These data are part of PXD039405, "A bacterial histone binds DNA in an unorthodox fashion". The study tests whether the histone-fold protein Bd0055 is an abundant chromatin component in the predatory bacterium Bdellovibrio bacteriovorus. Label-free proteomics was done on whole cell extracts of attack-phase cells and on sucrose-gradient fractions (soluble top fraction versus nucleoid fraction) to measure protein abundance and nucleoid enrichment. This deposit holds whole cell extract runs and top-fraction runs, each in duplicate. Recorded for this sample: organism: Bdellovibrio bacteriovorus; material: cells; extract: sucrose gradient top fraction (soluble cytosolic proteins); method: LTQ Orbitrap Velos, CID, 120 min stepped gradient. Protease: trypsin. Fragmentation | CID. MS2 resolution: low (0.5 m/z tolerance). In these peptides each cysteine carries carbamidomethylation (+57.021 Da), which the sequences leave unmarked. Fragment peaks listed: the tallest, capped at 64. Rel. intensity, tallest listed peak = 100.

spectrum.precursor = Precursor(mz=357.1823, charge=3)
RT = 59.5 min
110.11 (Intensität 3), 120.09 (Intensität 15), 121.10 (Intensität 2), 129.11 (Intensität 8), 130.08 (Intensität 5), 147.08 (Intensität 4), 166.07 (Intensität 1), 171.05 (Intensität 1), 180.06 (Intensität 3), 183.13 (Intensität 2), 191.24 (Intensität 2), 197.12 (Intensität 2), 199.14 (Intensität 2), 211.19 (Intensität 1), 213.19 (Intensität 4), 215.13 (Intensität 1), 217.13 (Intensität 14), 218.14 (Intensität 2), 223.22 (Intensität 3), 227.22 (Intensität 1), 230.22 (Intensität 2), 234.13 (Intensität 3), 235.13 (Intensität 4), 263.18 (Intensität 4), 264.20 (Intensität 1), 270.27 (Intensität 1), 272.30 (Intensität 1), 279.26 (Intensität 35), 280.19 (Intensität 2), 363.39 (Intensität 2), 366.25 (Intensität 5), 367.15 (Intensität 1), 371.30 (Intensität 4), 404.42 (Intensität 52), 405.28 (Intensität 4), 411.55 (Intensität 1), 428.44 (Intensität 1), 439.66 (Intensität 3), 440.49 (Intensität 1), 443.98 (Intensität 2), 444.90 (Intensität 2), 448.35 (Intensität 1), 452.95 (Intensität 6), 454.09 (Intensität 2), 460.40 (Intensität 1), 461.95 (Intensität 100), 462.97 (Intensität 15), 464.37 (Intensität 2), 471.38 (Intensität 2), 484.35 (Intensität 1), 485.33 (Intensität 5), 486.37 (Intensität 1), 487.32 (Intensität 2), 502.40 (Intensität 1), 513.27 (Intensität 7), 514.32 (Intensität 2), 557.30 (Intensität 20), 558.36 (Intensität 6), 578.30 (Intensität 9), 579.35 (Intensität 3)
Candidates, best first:
  FDLHPDPTK, 95%
PTMs: none; Chemical formula: C49H72N12O15; Calculated mass: 1068.5240 Da; Precursor error: +1.0 ppm; Source protein: Elongation factor G 2 (fusA2, Q6MP77); Protein positions: 301-309; Residues the ladder does not order: L3-H4, P5-T8
Matched peaks:
mz,ion
147.08,y1+
557.30,y5+
279.26,y5++
404.42,y7++
461.95,y8++
263.18,b2+
513.27,b4+
235.13,a2+
110.11,imm(H)
120.09,imm(F)
514.32,b4+ isotope
558.36,y5+ isotope